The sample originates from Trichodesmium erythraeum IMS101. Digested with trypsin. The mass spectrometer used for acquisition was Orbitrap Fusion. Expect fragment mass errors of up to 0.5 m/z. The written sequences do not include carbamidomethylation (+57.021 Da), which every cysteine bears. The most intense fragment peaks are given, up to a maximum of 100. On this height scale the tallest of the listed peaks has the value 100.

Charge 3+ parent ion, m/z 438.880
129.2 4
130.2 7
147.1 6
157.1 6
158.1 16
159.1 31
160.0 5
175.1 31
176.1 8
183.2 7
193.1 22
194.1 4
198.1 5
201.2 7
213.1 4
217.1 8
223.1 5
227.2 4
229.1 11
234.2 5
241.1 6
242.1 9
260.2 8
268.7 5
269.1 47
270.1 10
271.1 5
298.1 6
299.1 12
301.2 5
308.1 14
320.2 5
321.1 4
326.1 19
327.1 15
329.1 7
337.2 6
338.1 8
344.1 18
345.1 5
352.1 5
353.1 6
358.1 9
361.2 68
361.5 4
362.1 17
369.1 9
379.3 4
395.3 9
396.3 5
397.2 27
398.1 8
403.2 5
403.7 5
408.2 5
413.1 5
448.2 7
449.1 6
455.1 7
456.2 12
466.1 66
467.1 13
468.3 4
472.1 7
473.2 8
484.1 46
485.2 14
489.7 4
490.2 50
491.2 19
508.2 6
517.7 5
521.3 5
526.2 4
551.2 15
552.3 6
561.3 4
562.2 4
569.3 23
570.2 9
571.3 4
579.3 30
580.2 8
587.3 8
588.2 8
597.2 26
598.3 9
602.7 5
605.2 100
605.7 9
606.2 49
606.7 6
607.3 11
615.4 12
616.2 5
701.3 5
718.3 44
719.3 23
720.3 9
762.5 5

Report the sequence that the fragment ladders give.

Precursor m/z = 438.880, charge = 3+, neutral mass = 1313.618 Da.

y series | from C-terminus | start H2O + H+ (19.018):
y1 175.1: +156.1 = R
y2 361.2: +186.1 = W
y3 490.2: +129.0 = E
y4 605.2: +115.0 = D
y5 718.3: +113.1 = L/I
The gap from the last y ion to the whole peptide (MH+) is 596.3, which corresponds to a gap that this step does not resolve

b series, read from the N-terminus, beginning at a proton (1.007):
b2 269.1: +268.1 = maybe H + M; order not shown
b3 326.1: +57.0 = G
b4 397.2: +71.1 = A
b5 484.1: +86.9 = S
b6 597.2: +113.1 = L/I

Result: <gap 268.1>GASLLDEWR, incomplete where a mass is shown. L stands for leucine or isoleucine, which have the same mass.

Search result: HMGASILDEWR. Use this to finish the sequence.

- HM: calculated 268.099, observed 268.1
Peptide mass: 1313.619 Da (calculated).

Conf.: 0.99
Peak annotations:
ion	m/z
y1	175.1
y2	361.2
y3	490.2
y4	605.2
y5	718.3
b2	269.1
b3	326.1
b4	397.2
b5	484.1
b6	597.2
b6 2+	299.1
y1-NH3	158.1
y2-NH3	344.1
b3-H2O	308.1
b5-H2O	466.1
b6-H2O	579.3
a2	241.1
a3	298.1
a4	369.1
W immonium	159.1
b4 13C	398.1
b5-H2O 13C	467.1
b5 13C	485.2
y3 13C	491.2
b6-H2O 13C	580.2
b6 13C	598.3
y5 13C	719.3